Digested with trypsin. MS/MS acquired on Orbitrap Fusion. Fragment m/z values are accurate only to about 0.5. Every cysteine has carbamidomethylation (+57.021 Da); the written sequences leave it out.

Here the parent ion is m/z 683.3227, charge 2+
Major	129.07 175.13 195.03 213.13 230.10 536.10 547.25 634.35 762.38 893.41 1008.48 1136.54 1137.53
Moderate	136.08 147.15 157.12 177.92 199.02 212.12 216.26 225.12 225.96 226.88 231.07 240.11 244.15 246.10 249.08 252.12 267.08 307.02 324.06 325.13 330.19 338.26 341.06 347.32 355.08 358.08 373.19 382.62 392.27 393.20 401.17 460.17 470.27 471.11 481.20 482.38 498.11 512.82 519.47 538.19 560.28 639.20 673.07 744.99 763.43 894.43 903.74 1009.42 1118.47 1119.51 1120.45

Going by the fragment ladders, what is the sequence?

The 2+ precursor ion, m/z 683.3227, has neutral mass 1364.631 Da.

Take water plus a proton (19.018) as the start and read the y series from the C-terminus:
y1 175.13: +156.11 = R
y2 246.10: +70.97 = A
y3 347.32: +101.22 = T
y4 460.17: +112.85 = L/I
y5 547.25: +87.08 = S
y6 634.35: +87.10 = S
y7 762.38: +128.03 = K/Q
y8 893.41: +131.03 = M
y9 1008.48: +115.07 = D
y10 1136.54: +128.06 = K/Q
MH+ exceeds the last y ion by 229.10, corresponding to possibly D + N, or K/Q + T

For the b series, read from the N-terminus and start from a proton (1.007):
b2 230.10: +229.09 = possibly D + N, or K/Q + T
b3 358.08: +127.98 = K/Q

Sequence with mass gaps: [gap 229.09](K/Q)DM(K/Q)SSLTAR. Each L may be isoleucine.

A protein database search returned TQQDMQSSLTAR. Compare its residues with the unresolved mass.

TQ accounts for the 229.09 gap (calc. 229.106).
Its calculated mass is 1364.635 Da, and the precursor gives 1364.631.

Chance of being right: 0.99
Interpreted peaks: 893.41: y(8), 1136.54: y(10), 634.35: y(6), 230.10: b(2), 175.13: y(1), 762.38: y(7), 1008.48: y(9), 1137.53: y(10) iso1, 547.25: y(5), 213.13: b(2)-NH3, 460.17: y(4), 894.43: y(8) iso1, 763.43: y(7) iso1, 1119.51: y(10)-NH3, 1009.42: y(9) iso1, 347.32: y(3), 341.06: b(3)-NH3, 1118.47: y(10)-H2O, 330.19: a(3) or y(3)-NH3, 212.12: b(2)-H2O, 358.08: b(3), 246.10: y(2), 157.12: y(1)-H2O